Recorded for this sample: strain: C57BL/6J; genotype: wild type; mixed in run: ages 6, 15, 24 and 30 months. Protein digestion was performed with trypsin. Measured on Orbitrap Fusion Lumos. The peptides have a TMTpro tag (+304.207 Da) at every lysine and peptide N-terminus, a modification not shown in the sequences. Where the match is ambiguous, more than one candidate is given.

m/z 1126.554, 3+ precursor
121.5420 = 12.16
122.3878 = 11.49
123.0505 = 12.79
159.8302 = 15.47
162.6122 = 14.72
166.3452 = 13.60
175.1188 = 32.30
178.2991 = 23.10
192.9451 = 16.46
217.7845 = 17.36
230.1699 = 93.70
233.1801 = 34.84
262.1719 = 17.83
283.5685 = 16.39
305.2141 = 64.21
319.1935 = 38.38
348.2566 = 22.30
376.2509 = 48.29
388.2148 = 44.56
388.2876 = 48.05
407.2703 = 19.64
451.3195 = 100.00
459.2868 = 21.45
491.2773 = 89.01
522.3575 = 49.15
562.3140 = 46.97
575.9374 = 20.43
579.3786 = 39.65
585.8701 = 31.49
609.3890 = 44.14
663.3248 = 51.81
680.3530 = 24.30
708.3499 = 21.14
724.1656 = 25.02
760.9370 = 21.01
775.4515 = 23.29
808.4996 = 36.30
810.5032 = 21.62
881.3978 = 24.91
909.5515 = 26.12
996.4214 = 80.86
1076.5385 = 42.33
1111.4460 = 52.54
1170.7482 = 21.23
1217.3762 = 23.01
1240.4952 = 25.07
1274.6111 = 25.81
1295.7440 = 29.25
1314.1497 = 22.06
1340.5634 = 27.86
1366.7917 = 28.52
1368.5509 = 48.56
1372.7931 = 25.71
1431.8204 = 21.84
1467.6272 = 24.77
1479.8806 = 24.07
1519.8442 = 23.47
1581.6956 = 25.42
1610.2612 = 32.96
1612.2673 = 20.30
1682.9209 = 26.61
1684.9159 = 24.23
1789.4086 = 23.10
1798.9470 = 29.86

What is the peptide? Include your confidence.
ADGDW[Dioxidation]DDQEVLDYFSDKESAK (prob. 0.90)

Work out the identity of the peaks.
- y1, 451.3195
- b2, 491.2773
- b6, 996.4214
- intact tag, 305.2141
- b7, 1111.4460
- b4, 663.3248
- y2, 522.3575
- b9, 1368.5509
- b1, 376.2509
- y3, 609.3890
- y5++, 585.8701
- a9, 1340.5634
- y9, 1682.9209
- y7, 1372.7931
- b5, 881.3978
- b10, 1467.6272
- a1, 348.2566

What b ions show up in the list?
b1, b2, b4, b5, b6, b7, b9 and b10.

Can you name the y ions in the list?
y1, y2, y3, y5, y7 and y9.

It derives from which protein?
Bcl-2-associated transcription factor 1 (Bclaf1, Q8K019), residues 369 to 389.

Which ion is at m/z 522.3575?
m/z 522.3575 is y2: the last 2 residues (AK), charge 1+.